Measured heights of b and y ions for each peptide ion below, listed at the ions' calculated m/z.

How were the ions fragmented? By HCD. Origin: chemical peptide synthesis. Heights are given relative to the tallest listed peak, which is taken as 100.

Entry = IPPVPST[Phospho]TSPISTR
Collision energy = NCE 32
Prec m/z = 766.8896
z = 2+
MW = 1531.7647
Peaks
175.119|6 (y1)
211.144|58 (b2)
308.197|12 (b3)
407.265|12 (b4)
563.761|13 (y10^2)
573.336|8 (y5)
660.367|18 (y6)
710.348|100 (y13^2)
1126.514|35 (y10)
1322.635|24 (y12)

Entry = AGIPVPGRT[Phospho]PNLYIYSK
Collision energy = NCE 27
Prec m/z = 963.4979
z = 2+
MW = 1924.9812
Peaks
147.113|8 (y1)
234.145|24 (y2)
242.150|7 (b3)
339.203|10 (b4)
397.208|51 (y3)
438.271|18 (b5)
510.292|18 (y4)
673.356|21 (y5)
708.855|19 (b13^2)
744.866|85 (y12^2)
765.397|9 (b14^2)
842.927|100 (y14^2)
846.929|9 (b15^2)
890.445|7 (b16^2)
899.469|10 (y15^2)
929.460|27 (b9)
997.535|68 (y8)
1253.640|14 (b12)
1416.703|12 (b13)
1488.725|22 (y12)
1529.788|23 (b14)

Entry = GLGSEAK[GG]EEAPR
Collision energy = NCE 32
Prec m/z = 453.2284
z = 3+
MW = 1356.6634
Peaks
171.113|34 (b2)
175.119|12 (y1)
228.134|3 (b3)
272.172|46 (y2)
315.166|1 (b4)
343.209|44 (y3)
422.220|15 (y6^2)
457.738|16 (y7^2)
472.251|53 (y4)
522.259|3 (y8^2)
565.775|9 (y9^2)
594.286|16 (y10^2)
601.294|100 (y5)
843.432|40 (y6)
914.469|34 (y7)
1043.512|7 (y8)

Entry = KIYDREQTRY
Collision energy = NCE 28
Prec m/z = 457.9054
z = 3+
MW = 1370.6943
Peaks
242.186|3 (b2)
426.720|9 (y6^2)
484.233|13 (y7^2)
565.765|100 (y8^2)
622.307|94 (y9^2)

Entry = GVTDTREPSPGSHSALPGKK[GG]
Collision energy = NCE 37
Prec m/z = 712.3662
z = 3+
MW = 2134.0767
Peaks
157.097|13 (b2)
261.156|38 (y1)
272.166|7 (y4^2)
389.251|14 (y2)
446.272|13 (y3)
476.272|9 (y8^2)
543.325|100 (y4)
630.321|7 (b6)
656.409|11 (y5)
661.310|11 (b13^2)
704.826|12 (b14^2)
727.446|8 (y6)
740.345|13 (b15^2)
759.363|14 (b7)
796.887|8 (b16^2)
814.478|20 (y7)
943.448|22 (b9)
1097.522|9 (b11)
1184.554|28 (b12)

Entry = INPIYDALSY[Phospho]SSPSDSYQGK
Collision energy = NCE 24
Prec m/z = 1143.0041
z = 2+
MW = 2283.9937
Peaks
204.134|8 (y2)
228.134|4 (b2)
325.187|9 (b3)
438.271|8 (b4)
582.288|5 (y5)
601.334|4 (b5)
787.398|11 (b7)
881.400|35 (y8)
900.483|12 (b8)
968.432|17 (y9)
987.515|4 (b9)
1029.441|100 (y18^2)
1055.464|15 (y10)
1086.462|3 (y19^2)
1230.544|4 (b10)
1298.494|14 (y11)
1317.576|3 (b11)
1385.526|22 (y12)
1404.608|3 (b12)
1498.610|12 (y13)
1684.674|5 (y15)
1847.737|8 (y16)

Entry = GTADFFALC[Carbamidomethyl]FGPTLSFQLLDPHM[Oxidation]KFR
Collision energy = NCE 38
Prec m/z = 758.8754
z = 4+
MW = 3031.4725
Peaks
159.076|18 (b2)
175.119|32 (y1)
230.114|4 (b3)
322.187|14 (y2)
345.140|14 (b4)
367.692|12 (y5^2)
416.218|42 (y6^2)
450.282|14 (y3)
492.209|14 (b5)
530.274|4 (y8^2)
586.816|6 (y9^2)
597.318|12 (y4)
639.277|6 (b6)
650.845|2 (y10^2)
710.314|6 (b7)
724.379|6 (y11^2)
734.377|8 (y5)
767.895|12 (y12^2)
823.398|4 (b8)
824.437|8 (y13^2)
831.429|100 (y6)
923.488|8 (y15^2)
946.456|14 (y7)
951.998|4 (y16^2)
1025.533|4 (y17^2)
1059.540|18 (y8)
1172.625|10 (y9)
1300.683|6 (y10)
1534.783|6 (y12)

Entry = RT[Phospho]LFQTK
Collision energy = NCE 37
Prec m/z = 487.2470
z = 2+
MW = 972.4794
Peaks
147.113|87 (y1)
248.160|100 (y2)
299.641|3 (b4^2)
338.122|32 (b2)
376.219|10 (y3)
451.206|14 (b3)
523.287|12 (y4)
598.275|49 (b4)
636.372|11 (y5)
726.333|27 (b5)
827.381|2 (b6)

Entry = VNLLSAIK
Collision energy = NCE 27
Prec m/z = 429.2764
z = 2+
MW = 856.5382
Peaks
147.113|15 (y1)
214.119|73 (b2)
260.197|10 (y2)
322.721|1 (y6^2)
327.203|12 (b3)
331.234|8 (y3)
418.266|62 (y4)
531.350|57 (y5)
598.356|1 (b6)
644.434|100 (y6)
758.477|85 (y7)

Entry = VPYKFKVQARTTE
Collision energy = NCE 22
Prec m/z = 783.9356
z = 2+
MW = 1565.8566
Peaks
197.128|9 (b2)
350.156|5 (y3)
360.192|11 (b3)
488.287|30 (b4)
506.257|9 (y4)
577.294|11 (y5)
604.343|26 (y10^2)
609.361|16 (b10^2)
635.355|15 (b5)
659.885|13 (b11^2)
685.875|37 (y11^2)
705.353|22 (y6)
710.409|40 (b12^2)
734.401|100 (y12^2)
763.450|17 (b6)
804.421|29 (y7)
862.519|14 (b7)
932.516|29 (y8)
1079.584|52 (y9)
1207.679|7 (y10)
1370.743|8 (y11)

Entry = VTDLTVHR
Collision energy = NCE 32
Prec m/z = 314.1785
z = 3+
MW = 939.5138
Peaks
156.593|2 (y2^2)
175.119|100 (y1)
201.123|43 (b2)
206.127|1 (y3^2)
256.651|3 (y4^2)
312.178|32 (y2)
411.246|36 (y3)
512.294|73 (y4)
625.378|32 (y5)
740.405|13 (y6)

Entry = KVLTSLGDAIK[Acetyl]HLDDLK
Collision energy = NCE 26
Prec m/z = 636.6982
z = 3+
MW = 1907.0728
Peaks
147.113|9 (y1)
228.171|7 (b2)
260.197|44 (y2)
341.255|3 (b3)
370.701|6 (y6^2)
375.224|3 (y3)
455.753|7 (y7^2)
490.251|2 (y4)
512.295|3 (y8^2)
547.814|8 (y9^2)
603.335|3 (y5)
633.838|9 (y11^2)
653.380|3 (b12^2)
690.380|9 (y12^2)
709.922|3 (b13^2)
733.896|14 (y13^2)
740.394|19 (y6)
767.435|8 (b14^2)
784.420|38 (y14^2)
814.467|4 (b8)
824.949|100 (b15^2)
840.962|98 (y15^2)
881.491|14 (b16^2)
885.504|7 (b9)
890.496|42 (y16^2)
910.499|13 (y7)
998.588|4 (b10)
1023.583|2 (y8)
1168.694|4 (b11)

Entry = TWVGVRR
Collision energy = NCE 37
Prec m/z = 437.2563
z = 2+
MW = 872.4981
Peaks
175.119|100 (y1)
244.159|6 (y4^2)
288.134|72 (b2)
293.693|17 (y5^2)
386.732|32 (y6^2)
444.224|2 (b4)
487.310|35 (y4)
543.293|1 (b5)
586.378|47 (y5)
699.394|5 (b6)
772.458|2 (y6)

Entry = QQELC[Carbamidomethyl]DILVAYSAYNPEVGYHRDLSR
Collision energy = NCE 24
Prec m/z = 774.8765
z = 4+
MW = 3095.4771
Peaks
175.119|3 (y1)
375.235|3 (y3)
386.167|1 (b3)
499.251|4 (b4)
551.791|4 (y9^2)
588.620|2 (y15^3)
642.975|10 (y16^3)
664.839|25 (y11^2)
666.654|3 (y17^3)
699.676|3 (y18^3)
721.860|21 (y12^2)
737.371|4 (y19^3)
774.309|17 (b6)
803.392|65 (y13^2)
838.911|53 (y14^2)
866.752|1 (y22^3)
882.427|100 (y15^2)
887.393|43 (b7)
946.485|2 (y7)
963.958|100 (y16^2)
999.477|88 (y17^2)
1000.477|88 (b8)
1003.507|2 (y8)
1049.011|30 (y18^2)
1099.545|8 (b9)
1105.553|8 (y19^2)
1170.582|7 (b10)